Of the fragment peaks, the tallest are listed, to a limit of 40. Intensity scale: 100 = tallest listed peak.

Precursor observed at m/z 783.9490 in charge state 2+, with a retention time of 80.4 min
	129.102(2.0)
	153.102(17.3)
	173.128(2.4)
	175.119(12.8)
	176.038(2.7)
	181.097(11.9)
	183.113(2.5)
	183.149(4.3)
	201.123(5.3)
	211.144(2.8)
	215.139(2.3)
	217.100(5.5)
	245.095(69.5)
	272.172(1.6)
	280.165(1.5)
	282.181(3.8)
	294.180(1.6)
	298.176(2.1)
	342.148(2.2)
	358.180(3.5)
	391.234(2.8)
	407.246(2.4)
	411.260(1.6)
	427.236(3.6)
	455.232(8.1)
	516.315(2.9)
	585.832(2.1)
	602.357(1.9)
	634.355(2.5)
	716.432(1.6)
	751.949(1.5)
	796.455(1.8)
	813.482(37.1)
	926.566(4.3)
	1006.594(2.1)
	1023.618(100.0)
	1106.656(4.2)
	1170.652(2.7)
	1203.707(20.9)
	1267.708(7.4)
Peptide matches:
* LSVPM[+15.9949]PLPTVLLDR: very high
Modifications: oxidation on M5
Elemental formula: C71H123N17O20S
Theoretical neutral mass: 1565.8851 Da
Bonds covered: 9 of 13
Protein: DmX-like protein 2 (DMXL2, Q8TDJ6)
Position in protein: 480-493
Observed mass: 1565.883 Da
Order not fixed by the main ion series: L1-S2, T9-V10, L11-D13
Assignments: {"173.128": "a(2)", "175.119": "y(1)", "183.113": "b(2)-H2O", "183.149": "internal PL-CO", "201.123": "b(2)", "211.144": "internal PL", "217.100": "internal PM[+15.9949]-CO", "245.095": "internal PM[+15.9949]", "280.165": "internal PTV-H2O", "282.181": "b(3)-H2O", "298.176": "internal PTV", "342.148": "internal PM[+15.9949]P", "358.180": "internal M[+15.9949]PL", "407.246": "y(7)++", "411.260": "internal LPTV", "455.232": "internal PM[+15.9949]PL", "516.315": "y(4)", "585.832": "y(10)++", "602.357": "y(11)-CH4SO++", "634.355": "y(11)++", "716.432": "y(6)", "751.949": "parent-CH4SO++", "796.455": "y(7)-NH3", "813.482": "y(7)", "926.566": "y(8)", "1006.594": "y(9)-NH3", "1023.618": "y(9)", "1106.656": "y(10)-CH4SO", "1170.652": "y(10)", "1203.707": "y(11)-CH4SO", "1267.708": "y(11)"}

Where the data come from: Taxonomy: Homo sapiens. Conditions of this sample: clinical group: histologically normal; time: adult; material: frontal cortex; extract: SDS-PAGE gel protein fractionation; method: gel fractionation, LTQ Orbitrap Elite; fraction: 02. Enzyme used for proteolysis: trypsin. Fragmentation used: HCD.